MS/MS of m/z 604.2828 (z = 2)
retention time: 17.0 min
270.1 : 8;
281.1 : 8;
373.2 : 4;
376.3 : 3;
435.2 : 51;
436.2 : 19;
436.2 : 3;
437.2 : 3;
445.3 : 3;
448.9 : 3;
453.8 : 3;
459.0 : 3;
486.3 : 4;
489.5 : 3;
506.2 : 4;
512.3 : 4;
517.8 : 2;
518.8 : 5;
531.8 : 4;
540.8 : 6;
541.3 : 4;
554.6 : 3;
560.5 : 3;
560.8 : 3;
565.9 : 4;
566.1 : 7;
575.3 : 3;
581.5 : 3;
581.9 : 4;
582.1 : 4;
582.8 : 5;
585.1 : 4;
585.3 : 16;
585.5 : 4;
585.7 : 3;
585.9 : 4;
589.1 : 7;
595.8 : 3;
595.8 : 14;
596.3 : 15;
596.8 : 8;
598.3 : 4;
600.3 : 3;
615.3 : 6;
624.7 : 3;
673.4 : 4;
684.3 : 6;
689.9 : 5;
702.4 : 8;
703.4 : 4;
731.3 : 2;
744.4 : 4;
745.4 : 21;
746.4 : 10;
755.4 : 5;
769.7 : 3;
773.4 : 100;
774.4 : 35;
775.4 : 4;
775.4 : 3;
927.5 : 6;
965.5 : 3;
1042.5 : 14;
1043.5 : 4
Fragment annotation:
b7 773.4
y4 435.2
b7 M+1 774.4
a7 745.4
y4 M+1 436.2
b10 1042.5
y2 281.1
b2 270.1
b6 702.4
b5 615.3
b9 927.5
b6-H2O 684.3
b7-H2O 755.4
y5 506.2
b4 486.3
b5-NH3 598.3
b10 M+1 1043.5
b6 M+1 703.4
y6-H2O 575.3
Candidate: IRESESAPGDF
How sure: firm
Calculated monoisotopic mass: 1206.5517 Da
Error: -0.5 ppm
Explained intensity: 60%
Protein: Growth factor receptor-bound protein 2 (GRB2, P62993)
Location: 85-95
Taxon: Homo sapiens
Residues whose order the peaks leave open: I1-R2, E3-S4, P8-G9

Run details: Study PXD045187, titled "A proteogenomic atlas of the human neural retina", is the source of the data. Sample origin: Homo sapiens. Recorded for this sample: material: neural retina; clinical group: healthy (no visual impairment). The protein sample was treated with chymotrypsin for digestion. MS instrument: timsTOF Pro 2. Fragment tolerance: 0.5 m/z.